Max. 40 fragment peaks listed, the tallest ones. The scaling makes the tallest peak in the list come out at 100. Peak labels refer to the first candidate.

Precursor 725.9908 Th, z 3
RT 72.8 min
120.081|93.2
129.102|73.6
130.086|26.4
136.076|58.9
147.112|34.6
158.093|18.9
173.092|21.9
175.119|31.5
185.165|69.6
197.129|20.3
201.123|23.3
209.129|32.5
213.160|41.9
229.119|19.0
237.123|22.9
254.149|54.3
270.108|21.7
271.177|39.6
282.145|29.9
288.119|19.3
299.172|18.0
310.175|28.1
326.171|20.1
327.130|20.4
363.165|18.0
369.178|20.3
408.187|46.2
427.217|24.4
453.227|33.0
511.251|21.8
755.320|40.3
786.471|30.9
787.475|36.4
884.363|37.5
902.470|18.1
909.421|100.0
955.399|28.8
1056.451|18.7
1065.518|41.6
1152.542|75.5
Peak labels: 147.112 (y1 +K), 310.175 (y2 +Y), 511.251 (y4 +SN), 755.320 (y6 +DE), 884.363 (y7 +E), 955.399 (y8 +A), 1056.451 (y9 +T), 213.160 (b2 +IV), 129.102 (y1-H2O), 130.086 (y1-NH3), 185.165 (a2), 270.108 (int(DTA-H2O)), 288.119 (int(DTA)), 363.165 (int(FSQ)), 120.081 (immonium F), 136.076 (immonium Y)
Leading candidate: IVFSQEVDSDTAEDESNYK
Match probability: 90%
Theoretical neutral mass: 2174.9492 Da
Precursor mass error: +0.7 ppm
Matched intensity: 44%
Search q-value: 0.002

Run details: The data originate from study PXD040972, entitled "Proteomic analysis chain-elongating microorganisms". Conditions of this sample: organism: Clostridium kluyveri-dominated enrichment culture; material: cell pellet; medium: mineral medium. The proteins underwent trypsin digestion. These are HCD spectra acquired on Q Exactive.